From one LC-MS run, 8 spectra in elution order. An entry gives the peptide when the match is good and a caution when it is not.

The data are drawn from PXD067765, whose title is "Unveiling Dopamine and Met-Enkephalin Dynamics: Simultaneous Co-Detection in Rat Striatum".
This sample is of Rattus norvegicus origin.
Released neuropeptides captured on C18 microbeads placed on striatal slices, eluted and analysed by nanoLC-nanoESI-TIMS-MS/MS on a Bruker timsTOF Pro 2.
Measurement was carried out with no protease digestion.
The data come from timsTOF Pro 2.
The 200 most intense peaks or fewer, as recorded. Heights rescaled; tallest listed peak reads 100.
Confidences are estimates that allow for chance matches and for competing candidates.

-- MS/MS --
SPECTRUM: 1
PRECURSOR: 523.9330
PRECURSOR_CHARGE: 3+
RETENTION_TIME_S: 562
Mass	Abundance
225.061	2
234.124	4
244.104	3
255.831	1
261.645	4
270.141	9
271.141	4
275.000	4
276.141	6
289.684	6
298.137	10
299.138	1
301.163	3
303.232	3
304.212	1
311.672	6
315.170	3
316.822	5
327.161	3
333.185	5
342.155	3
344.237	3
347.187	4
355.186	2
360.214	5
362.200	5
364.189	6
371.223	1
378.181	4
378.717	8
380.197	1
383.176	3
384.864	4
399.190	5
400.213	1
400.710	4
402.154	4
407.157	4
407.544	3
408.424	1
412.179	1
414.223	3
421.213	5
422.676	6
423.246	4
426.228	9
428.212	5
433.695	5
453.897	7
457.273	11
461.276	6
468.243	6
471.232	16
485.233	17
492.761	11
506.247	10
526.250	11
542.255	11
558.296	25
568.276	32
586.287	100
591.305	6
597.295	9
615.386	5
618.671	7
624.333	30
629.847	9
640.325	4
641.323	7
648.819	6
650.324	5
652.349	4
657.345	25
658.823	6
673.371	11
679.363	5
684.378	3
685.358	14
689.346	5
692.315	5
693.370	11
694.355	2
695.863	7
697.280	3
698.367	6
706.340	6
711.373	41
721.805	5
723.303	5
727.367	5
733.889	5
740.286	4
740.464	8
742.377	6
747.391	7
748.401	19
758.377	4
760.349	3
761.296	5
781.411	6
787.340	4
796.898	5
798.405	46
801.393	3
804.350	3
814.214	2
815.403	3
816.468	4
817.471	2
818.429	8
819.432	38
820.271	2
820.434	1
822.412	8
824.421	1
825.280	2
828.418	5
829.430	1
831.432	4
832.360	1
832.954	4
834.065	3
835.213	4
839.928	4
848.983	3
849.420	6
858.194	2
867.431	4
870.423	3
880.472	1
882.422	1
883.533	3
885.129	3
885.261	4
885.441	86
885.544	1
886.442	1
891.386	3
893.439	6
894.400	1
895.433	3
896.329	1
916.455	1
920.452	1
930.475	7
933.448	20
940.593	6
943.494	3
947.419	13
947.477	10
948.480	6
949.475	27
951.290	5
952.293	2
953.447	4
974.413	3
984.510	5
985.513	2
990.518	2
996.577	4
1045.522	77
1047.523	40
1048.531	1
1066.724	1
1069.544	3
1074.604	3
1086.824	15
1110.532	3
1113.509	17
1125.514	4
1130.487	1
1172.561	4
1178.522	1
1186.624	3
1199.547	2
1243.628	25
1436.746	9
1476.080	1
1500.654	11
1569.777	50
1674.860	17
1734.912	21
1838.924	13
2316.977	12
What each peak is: 234.124 = b5-H2O++ | 301.163 = b3 | 315.170 = y3-H2O | 333.185 = y3 | 347.187 = y6-H2O++ | 378.181 = b8-NH3++ | 380.197 = b4-H2O | 421.213 = b9-H2O++ | 461.276 = y4 | 485.233 = b5 | 492.761 = y9++ | 558.296 = a6 | 568.276 = b6-H2O | 586.287 = b6 | 624.333 = y5 | 685.358 = b7 | 693.370 = y6-H2O | 694.355 = y6-NH3 | 698.367 = y14-H2O++ | 711.373 = y6 | 798.405 = y7 | 867.431 = y8-H2O | 885.441 = y8 | 886.442 = y8 iso1 | 984.510 = y9 | 985.513 = y9 iso1 | 1172.561 = y11 | 1569.777 = precursor
Top hit: RGSPSTVSSSYKRSA
Confidence: almost certain, 99%
Elemental formula: C64H108N22O24
Explained intensity: 34%
From protein: Neurofilament medium polypeptide (Nefm, P12839)
Residues the ladder does not order: R1-S3, R13-A15

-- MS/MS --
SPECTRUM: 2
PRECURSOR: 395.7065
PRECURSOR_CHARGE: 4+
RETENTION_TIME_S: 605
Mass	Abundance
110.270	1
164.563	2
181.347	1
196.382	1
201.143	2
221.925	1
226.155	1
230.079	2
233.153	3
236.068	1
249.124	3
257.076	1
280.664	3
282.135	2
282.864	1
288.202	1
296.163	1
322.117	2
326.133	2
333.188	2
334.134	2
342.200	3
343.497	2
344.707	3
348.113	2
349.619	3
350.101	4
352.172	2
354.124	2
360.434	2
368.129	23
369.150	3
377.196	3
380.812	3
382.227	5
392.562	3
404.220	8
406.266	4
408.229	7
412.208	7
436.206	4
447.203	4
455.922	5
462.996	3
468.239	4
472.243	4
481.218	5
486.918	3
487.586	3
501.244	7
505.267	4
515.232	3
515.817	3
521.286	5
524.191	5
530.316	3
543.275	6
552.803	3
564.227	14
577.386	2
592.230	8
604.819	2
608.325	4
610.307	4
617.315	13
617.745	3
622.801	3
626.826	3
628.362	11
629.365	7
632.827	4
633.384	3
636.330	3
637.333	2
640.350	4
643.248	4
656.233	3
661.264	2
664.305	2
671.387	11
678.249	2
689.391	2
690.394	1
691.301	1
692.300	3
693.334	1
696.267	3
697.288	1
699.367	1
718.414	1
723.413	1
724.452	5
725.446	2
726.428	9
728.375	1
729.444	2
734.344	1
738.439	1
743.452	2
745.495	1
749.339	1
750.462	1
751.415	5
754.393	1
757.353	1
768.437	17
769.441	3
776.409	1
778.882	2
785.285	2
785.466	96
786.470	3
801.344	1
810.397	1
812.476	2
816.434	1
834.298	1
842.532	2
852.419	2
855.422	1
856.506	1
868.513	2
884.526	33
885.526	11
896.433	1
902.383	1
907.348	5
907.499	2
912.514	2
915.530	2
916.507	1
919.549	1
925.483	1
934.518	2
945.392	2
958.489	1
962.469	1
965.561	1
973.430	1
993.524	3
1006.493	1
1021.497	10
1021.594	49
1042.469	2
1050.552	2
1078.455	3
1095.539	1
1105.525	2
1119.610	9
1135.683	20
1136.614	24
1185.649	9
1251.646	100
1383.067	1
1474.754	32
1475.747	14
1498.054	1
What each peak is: 226.155 = int PK | 280.664 = y5++ | 333.188 = y3 | 344.707 = y6++ | 404.220 = y4 | 617.315 = y11-H2O++ | 671.387 = y6-NH3 | 768.437 = y7-NH3 | 769.441 = y7-NH3 iso1 | 785.466 = y7 | 786.470 = y7 iso1 | 884.526 = y8 | 885.526 = y8 iso1 | 1021.594 = y9 | 1119.610 = y10-NH3 | 1136.614 = y10 | 1251.646 = y11 | 1474.754 = y13-H2O | 1475.747 = y13-H2O iso1
Top hit: SQIDDHVPKRASAR
Confidence: almost certain, 99%
Elemental formula: C65H110N24O22
Explained intensity: 51%
From protein: Dihydropyrimidinase-related protein 5 (Dpysl5, Q9JHU0)
Residues the ladder does not order: S1-I3, S12-R14

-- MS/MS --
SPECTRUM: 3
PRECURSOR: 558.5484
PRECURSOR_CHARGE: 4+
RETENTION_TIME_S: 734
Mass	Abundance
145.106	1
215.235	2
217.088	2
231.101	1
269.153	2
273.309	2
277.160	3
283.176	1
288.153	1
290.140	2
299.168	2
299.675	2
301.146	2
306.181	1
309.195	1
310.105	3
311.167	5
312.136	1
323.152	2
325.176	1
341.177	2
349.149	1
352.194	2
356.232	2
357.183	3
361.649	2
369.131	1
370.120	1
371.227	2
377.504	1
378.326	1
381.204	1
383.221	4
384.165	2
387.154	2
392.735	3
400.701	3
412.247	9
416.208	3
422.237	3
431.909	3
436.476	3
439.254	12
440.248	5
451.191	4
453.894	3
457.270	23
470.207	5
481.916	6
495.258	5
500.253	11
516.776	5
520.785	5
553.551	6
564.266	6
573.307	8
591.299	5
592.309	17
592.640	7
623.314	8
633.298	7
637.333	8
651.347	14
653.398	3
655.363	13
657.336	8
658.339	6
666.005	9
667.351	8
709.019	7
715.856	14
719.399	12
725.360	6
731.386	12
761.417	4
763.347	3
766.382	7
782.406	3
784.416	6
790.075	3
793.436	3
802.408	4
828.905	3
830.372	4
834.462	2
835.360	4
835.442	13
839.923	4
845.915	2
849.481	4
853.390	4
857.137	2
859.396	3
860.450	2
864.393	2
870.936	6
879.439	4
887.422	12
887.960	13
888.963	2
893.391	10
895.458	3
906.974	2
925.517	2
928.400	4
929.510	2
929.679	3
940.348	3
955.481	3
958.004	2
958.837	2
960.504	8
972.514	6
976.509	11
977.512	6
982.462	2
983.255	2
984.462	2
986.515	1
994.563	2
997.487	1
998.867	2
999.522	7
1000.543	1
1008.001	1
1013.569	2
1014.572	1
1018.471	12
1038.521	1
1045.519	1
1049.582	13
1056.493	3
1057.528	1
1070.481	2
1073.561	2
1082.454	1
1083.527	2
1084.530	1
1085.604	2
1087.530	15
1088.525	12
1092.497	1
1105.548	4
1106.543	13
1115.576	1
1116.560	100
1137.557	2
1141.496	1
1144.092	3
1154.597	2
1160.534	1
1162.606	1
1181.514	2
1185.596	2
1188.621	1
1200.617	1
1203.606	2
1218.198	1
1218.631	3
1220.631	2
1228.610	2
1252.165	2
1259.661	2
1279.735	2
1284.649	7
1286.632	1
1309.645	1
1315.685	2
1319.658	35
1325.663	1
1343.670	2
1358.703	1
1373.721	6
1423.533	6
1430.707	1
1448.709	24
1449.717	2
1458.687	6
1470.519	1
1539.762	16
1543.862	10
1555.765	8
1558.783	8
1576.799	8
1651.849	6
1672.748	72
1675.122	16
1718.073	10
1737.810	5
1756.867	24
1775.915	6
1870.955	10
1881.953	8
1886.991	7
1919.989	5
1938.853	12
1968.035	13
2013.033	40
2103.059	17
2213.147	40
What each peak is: 269.153 = b5-NH3++ | 383.221 = b7-H2O++ | 416.208 = y7-NH3++ | 439.254 = b4-H2O | 440.248 = b4-NH3 | 457.270 = b4 | 573.307 = y5-H2O | 591.299 = y5 | 592.309 = y15+++ | 592.640 = y15+++ iso1 | 651.347 = y11-H2O++ | 655.363 = b6 | 715.856 = y12-H2O++ | 719.399 = y6 | 879.439 = y15-NH3++ | 887.960 = y15++ | 895.458 = b8-NH3 | 976.509 = y8 | 977.512 = y8 iso1 | 986.515 = y17-NH3++ | 1013.569 = b9 | 1014.572 = b9 iso1 | 1087.530 = y9-H2O | 1088.525 = y9-H2O iso1 | 1105.548 = y9 | 1200.617 = y10-H2O | 1218.631 = y10 | 1319.658 = y11 | 1430.707 = y12-H2O | 1448.709 = y12 | 1449.717 = y12 iso1 | 1558.783 = y13-H2O | 1576.799 = y13 | 1756.867 = y15-H2O | 1870.955 = y16-NH3 | 2013.033 = b17 | 2103.059 = y18
Top hit: KNTLPTKETIEQEKRSEIS
Confidence: almost certain, 99%
Elemental formula: C94H163N27O35
Explained intensity: 31%
From protein: Thymosin beta-10 (Tmsb10, P63312)
Residues the ladder does not order: N2-L4, P5-T6, Q12-E13, R15-E17, I18-S19

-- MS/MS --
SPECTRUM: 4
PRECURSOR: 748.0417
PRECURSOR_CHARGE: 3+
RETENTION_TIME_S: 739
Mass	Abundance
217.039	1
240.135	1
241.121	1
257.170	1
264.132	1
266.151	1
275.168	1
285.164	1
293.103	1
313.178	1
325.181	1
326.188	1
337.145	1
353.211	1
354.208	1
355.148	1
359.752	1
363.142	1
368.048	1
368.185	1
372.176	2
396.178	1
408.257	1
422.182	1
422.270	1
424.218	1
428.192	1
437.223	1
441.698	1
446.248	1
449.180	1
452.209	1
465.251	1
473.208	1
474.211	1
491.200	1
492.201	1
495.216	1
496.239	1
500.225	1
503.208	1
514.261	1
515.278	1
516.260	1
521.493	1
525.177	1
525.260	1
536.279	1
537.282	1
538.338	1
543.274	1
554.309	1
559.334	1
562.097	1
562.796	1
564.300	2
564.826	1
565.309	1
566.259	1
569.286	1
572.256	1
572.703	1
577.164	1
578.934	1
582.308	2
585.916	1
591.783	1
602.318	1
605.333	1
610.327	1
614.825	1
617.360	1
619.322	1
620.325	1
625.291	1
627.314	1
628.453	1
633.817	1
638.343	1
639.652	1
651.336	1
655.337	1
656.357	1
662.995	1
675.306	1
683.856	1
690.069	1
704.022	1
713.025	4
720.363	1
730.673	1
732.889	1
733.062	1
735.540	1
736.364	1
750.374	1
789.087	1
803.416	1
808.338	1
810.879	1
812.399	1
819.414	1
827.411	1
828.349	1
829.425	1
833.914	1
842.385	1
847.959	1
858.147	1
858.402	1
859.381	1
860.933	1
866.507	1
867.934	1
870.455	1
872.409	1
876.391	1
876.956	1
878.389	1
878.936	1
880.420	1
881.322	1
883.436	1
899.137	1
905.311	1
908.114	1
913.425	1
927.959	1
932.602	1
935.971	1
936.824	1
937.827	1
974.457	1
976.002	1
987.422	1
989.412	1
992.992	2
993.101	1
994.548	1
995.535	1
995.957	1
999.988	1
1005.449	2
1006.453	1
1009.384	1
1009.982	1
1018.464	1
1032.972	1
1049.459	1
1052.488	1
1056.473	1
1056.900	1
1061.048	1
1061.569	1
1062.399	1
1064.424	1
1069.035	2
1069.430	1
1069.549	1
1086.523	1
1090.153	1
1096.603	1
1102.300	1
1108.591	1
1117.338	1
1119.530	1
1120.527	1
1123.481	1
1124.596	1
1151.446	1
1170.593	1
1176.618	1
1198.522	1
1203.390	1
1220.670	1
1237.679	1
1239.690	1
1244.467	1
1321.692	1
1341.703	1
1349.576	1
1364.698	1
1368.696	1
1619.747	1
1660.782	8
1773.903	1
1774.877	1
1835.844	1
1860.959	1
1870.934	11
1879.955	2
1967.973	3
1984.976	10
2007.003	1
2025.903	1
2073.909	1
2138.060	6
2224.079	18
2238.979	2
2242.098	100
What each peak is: 240.135 = b2-H2O | 241.121 = b2-NH3 | 325.181 = int NPL | 326.188 = int NPL iso1 | 355.148 = b3-NH3 | 363.142 = y4 | 372.176 = b3 | 452.209 = b4-NH3 | 473.208 = y5-H2O | 491.200 = y5 | 492.201 = y5 iso1 | 500.225 = int IEQE | 503.208 = y9++ | 514.261 = int QEKQ | 543.274 = int PSKET | 562.796 = b10++ | 564.300 = b5-H2O | 565.309 = b5-H2O iso1 | 582.308 = b5 | 610.327 = b11-H2O++ | 619.322 = y6 | 620.325 = y6 iso1 | 656.357 = int PSKETI | 683.856 = b12++ | 803.416 = b14-H2O++ | 812.399 = b14++ | 858.402 = y8-H2O | 859.381 = y8-NH3 | 867.934 = b15-NH3++ | 876.391 = y8 | 878.936 = y16-NH3++ | 935.971 = y17++ | 976.002 = b17++ | 987.422 = y9-H2O | 992.992 = y18++ | 995.535 = b18-H2O++ | 1005.449 = y9 | 1006.453 = y9 iso1 | 1069.035 = b19++ | 1069.549 = b19++ iso1 | 1096.603 = a10 | 1124.596 = b10 | 1220.670 = b11-NH3 | 1237.679 = b11 | 1660.782 = y15 | 1773.903 = y16 | 1774.877 = y16 iso1 | 1870.934 = y17 | 1879.955 = b16 | 1967.973 = y18-NH3 | 1984.976 = y18 | 2242.098 = precursor
Top hit: EKNPLPSKETIEQEKQAGES
Confidence: highly likely, 90%
Elemental formula: C94H156N26O37
Explained intensity: 67%
Residues the ladder does not order: E1-K2, P6-T10, Q13-E14, G18-E19

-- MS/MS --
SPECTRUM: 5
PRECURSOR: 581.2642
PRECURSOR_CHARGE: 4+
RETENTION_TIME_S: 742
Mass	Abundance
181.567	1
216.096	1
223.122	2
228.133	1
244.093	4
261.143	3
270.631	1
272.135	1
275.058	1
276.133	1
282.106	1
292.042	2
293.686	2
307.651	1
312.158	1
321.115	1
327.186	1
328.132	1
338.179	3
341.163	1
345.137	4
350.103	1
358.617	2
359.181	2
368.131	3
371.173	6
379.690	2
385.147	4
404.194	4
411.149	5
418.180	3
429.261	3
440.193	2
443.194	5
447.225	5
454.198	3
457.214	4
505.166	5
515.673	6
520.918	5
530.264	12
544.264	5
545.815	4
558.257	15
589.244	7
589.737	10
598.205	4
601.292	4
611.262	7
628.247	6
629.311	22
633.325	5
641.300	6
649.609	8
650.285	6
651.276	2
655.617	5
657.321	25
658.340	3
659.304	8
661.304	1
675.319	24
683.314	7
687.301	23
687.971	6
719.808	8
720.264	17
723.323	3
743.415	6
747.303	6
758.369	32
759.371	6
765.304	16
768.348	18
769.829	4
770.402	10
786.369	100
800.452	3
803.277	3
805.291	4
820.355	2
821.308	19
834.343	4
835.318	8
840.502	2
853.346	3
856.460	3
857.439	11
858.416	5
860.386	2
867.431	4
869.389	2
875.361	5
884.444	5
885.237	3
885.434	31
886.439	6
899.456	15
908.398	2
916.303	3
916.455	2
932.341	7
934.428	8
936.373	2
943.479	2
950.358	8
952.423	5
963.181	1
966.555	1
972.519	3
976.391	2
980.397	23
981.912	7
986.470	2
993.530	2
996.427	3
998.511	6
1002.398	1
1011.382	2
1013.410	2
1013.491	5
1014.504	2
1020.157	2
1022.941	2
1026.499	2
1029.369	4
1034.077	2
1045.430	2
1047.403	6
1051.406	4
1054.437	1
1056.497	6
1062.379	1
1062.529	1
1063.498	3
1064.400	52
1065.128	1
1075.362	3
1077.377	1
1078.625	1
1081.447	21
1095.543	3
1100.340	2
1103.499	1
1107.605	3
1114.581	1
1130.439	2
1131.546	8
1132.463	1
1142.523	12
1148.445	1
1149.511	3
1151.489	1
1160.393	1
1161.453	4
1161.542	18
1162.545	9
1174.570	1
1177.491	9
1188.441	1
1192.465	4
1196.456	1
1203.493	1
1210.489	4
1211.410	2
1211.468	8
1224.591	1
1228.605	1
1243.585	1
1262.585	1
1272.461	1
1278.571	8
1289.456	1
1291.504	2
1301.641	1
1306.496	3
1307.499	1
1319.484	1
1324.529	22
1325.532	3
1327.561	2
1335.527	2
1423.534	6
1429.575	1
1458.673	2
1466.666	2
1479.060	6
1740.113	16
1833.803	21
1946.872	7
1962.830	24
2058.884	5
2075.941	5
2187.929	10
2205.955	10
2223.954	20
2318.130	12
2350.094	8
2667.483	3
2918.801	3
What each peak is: 261.143 = y2 | 312.158 = b3-H2O | 345.137 = int NET | 454.198 = int TSQH | 457.214 = int RDGQ | 505.166 = int HHDD | 601.292 = b5 | 628.247 = y5 | 687.971 = b18+++ | 747.303 = y6-H2O | 758.369 = a7 | 759.371 = a7 iso1 | 765.304 = y6 | 768.348 = b7-H2O | 786.369 = b7 | 857.439 = a8 | 867.431 = b8-H2O | 875.361 = y7-H2O | 885.434 = b8 | 886.439 = b8 iso1 | 980.397 = y8 | 998.511 = b9 | 1022.941 = b18-NH3++ | 1064.400 = y9-NH3 | 1081.447 = y9 | 1095.543 = b10-NH3 | 1192.465 = y10-H2O | 1210.489 = y10 | 1224.591 = b11-NH3 | 1306.496 = y11-H2O | 1307.499 = y11-H2O iso1 | 1324.529 = y11 | 1325.532 = y11 iso1 | 1946.872 = b17 | 2075.941 = y18-H2O | 2205.955 = y19-NH3
Top hit: VETRDGQVINETSQHHDDLE
Confidence: almost certain, 99%
Elemental formula: C94H148N30O39
Explained intensity: 36%
From protein: Vimentin (Vim, P31000)
Residues the ladder does not order: V1-D5, G6-Q7, S13-Q14, H16-D17, L19-E20

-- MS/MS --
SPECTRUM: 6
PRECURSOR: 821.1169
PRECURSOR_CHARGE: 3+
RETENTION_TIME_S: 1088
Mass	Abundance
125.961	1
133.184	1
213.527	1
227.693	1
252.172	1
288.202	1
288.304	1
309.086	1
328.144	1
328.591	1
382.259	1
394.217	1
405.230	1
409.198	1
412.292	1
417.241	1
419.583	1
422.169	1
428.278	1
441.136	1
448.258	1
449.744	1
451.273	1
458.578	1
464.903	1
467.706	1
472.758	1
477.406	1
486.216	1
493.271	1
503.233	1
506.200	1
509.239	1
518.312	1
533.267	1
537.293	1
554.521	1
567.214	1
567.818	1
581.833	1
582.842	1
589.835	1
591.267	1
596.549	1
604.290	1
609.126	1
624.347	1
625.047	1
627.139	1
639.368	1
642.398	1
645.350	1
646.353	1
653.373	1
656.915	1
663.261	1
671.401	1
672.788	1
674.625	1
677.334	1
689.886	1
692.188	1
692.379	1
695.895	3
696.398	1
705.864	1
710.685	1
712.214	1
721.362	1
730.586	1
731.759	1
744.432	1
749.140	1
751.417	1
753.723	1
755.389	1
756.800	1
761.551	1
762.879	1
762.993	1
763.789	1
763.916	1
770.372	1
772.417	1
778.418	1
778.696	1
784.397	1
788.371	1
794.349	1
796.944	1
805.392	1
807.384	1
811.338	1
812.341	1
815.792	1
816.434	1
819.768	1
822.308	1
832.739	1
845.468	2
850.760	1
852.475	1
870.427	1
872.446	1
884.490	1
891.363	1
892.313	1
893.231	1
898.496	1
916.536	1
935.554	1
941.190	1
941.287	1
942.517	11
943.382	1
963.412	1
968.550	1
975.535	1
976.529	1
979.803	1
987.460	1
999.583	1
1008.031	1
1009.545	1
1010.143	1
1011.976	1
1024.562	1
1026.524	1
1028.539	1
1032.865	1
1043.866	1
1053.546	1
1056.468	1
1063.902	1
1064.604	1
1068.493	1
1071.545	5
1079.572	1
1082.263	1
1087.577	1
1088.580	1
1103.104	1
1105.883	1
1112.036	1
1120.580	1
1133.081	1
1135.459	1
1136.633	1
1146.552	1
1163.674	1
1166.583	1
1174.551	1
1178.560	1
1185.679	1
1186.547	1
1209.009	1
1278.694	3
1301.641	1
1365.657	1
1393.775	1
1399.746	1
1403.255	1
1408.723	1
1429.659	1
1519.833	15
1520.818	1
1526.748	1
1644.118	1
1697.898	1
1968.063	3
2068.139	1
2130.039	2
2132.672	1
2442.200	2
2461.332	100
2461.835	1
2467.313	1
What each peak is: 288.202 = y2 | 328.144 = int EPT | 394.217 = b4 | 417.241 = y3 | 493.271 = b5 | 581.833 = b11++ | 639.368 = b12++ | 645.350 = y5 | 646.353 = y5 iso1 | 695.895 = b13++ | 696.398 = b13++ iso1 | 744.432 = y6 | 751.417 = b14-H2O++ | 845.468 = y7 | 916.536 = b9 | 942.517 = y8 | 976.529 = y17-NH3++ | 1053.546 = y9-H2O | 1071.545 = y9 | 1087.577 = b20++ | 1103.104 = y19++ | 1519.833 = b14 | 1520.818 = b14 iso1 | 1697.898 = y15-H2O | 2068.139 = y18 | 2461.332 = precursor
Top hit: AGKHVPRAVFVDLEPTVIDEIR
Confidence: about even, 60%

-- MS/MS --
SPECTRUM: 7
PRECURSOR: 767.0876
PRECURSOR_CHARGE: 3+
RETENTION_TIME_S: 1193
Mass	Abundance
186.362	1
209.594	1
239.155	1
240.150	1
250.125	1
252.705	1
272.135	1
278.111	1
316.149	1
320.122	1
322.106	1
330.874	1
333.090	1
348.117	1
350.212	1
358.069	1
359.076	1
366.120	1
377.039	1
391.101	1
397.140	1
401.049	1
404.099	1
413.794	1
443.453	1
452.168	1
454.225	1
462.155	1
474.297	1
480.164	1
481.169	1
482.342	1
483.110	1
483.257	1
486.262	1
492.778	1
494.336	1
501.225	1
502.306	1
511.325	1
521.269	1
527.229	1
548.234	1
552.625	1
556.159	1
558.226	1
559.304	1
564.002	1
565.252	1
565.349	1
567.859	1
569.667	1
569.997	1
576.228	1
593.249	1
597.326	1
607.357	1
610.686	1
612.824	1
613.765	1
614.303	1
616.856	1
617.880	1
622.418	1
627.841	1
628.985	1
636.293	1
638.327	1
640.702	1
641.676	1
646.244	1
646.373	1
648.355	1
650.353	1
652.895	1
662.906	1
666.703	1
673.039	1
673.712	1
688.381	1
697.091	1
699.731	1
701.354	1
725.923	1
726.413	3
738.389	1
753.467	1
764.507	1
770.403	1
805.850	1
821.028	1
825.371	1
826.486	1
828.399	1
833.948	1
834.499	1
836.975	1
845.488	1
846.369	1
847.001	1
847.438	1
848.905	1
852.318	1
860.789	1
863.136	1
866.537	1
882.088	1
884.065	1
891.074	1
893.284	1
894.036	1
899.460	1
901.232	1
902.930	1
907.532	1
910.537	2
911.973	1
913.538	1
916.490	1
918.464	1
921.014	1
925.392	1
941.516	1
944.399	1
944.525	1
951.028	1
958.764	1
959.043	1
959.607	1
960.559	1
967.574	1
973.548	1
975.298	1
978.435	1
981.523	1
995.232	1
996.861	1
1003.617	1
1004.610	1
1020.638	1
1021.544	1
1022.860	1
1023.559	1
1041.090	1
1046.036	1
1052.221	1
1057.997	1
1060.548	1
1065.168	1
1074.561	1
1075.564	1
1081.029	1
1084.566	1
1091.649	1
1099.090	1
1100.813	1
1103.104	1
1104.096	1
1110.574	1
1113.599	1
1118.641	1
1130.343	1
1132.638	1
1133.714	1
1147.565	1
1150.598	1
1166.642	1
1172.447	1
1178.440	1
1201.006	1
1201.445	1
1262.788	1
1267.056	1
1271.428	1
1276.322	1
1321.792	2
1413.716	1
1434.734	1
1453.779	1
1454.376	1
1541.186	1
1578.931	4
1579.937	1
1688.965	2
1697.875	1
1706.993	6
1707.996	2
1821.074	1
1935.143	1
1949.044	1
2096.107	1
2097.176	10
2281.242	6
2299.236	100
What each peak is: 272.135 = y3-NH3 | 348.117 = b3-H2O | 350.212 = int HLV | 366.120 = b3 | 452.168 = a4 | 462.155 = b4-H2O | 480.164 = b4 | 481.169 = b4 iso1 | 482.342 = int LVLR | 502.306 = y9-NH3++ | 565.252 = a5 | 576.228 = b5-NH3 | 593.249 = b5 | 617.880 = y11++ | 652.895 = y12-NH3++ | 699.731 = y18+++ | 725.923 = y13++ | 753.467 = y7-NH3 | 845.488 = y15-NH3++ | 866.537 = y8-NH3 | 910.537 = y16++ | 959.043 = y17-NH3++ | 967.574 = y17++ | 978.435 = b8 | 1003.617 = y9-NH3 | 1020.638 = y9 | 1104.096 = b19-NH3++ | 1133.714 = y10 | 1321.792 = y12 | 1578.931 = y14 | 1579.937 = y14 iso1 | 1688.965 = y15-H2O | 1706.993 = y15 | 1707.996 = y15 iso1 | 2097.176 = y18 | 2299.236 = precursor
Top hit: SDYNIQKESTLHLVLRLRGG
Confidence: highly likely, 90%
Elemental formula: C100H167N31O31
Explained intensity: 74%
Residues the ladder does not order: S1-D2, H12-G20

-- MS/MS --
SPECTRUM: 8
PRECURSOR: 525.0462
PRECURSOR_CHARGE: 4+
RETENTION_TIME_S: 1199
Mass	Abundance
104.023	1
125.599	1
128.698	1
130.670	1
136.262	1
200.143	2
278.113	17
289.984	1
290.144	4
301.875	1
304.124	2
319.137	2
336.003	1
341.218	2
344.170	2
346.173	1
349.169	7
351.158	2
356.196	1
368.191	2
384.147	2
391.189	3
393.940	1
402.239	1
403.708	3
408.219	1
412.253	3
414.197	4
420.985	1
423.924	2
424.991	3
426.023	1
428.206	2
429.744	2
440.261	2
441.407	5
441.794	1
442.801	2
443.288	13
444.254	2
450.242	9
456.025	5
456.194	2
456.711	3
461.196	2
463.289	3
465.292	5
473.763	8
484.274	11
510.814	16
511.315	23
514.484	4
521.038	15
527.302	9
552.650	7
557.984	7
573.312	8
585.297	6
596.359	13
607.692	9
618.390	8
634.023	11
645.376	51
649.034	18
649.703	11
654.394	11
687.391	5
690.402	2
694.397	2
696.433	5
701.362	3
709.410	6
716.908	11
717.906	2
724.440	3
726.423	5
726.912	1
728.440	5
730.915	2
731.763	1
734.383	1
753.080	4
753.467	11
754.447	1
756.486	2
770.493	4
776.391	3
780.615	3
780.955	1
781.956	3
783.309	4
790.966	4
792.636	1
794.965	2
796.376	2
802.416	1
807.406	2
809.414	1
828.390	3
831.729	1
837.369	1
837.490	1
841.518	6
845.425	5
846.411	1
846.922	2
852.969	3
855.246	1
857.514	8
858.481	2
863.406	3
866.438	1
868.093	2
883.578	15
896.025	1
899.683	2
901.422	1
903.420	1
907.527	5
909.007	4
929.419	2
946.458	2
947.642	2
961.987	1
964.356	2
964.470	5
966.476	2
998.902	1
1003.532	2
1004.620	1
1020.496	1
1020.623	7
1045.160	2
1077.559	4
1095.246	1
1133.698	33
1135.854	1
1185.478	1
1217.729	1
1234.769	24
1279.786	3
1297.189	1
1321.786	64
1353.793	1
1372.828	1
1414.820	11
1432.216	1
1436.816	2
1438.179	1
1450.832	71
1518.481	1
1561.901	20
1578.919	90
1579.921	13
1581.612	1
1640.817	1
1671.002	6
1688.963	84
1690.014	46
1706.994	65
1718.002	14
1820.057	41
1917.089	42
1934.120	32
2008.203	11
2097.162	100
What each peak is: 278.113 = b2 | 391.189 = b3 | 402.239 = y4 | 412.253 = y11+++ | 484.274 = y13+++ | 510.814 = y9++ | 645.376 = y17+++ | 654.394 = y6-NH3 | 716.908 = y13-H2O++ | 753.467 = y7-NH3 | 770.493 = y7 | 776.391 = b6 | 845.425 = b7-H2O | 846.411 = b7-NH3 | 863.406 = b7 | 883.578 = y8 | 896.025 = b15-H2O++ | 946.458 = b8-H2O | 964.470 = b8 | 1020.623 = y9 | 1077.559 = b9 | 1133.698 = y10 | 1217.729 = y11-NH3 | 1234.769 = y11 | 1321.786 = y12 | 1450.832 = y13 | 1561.901 = y14-NH3 | 1578.919 = y14 | 1579.921 = y14 iso1 | 1688.963 = y15-H2O | 1690.014 = y15-NH3 | 1706.994 = y15 | 1820.057 = y16 | 1917.089 = y17-NH3 | 1934.120 = y17 | 2097.162 = precursor
Top hit: YNIQKESTLHLVLRLRGG
Confidence: almost certain, 99%
Elemental formula: C93H157N29O26
Explained intensity: 68%
Residues the ladder does not order: V12-R14, L15-G18